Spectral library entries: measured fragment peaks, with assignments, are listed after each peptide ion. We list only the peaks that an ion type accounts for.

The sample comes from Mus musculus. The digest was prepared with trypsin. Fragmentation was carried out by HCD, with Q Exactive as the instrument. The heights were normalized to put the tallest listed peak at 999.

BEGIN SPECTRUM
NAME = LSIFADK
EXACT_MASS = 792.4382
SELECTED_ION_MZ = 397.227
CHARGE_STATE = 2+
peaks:
60.05 [18] imm(S); 84.08 [66] imm(K-17); 86.10 [999] imm(L/I); 88.04 [12] imm(D)
120.08 [160] imm(F); 129.10 [95] y1-18; 130.09 [56] y1-17; 147.11 [148] y1
173.13 [183] a2; 183.11 [16] b2-18; 201.12 [143] b2; 219.11 [24] internal FA
233.16 [39] internal IF-28; 244.13 [23] y2-18; 261.16 [31] internal IF; 262.14 [131] y2
296.20 [12] b3-18; 333.18 [138] y3; 334.14 [45] internal FAD; 348.19 [39] internal SIF
447.22 [12] internal IFAD; 462.23 [11] y4-18; 480.24 [161] y4; 593.33 [64] y5
680.36 [86] y6
END SPECTRUM
Certainty: 99%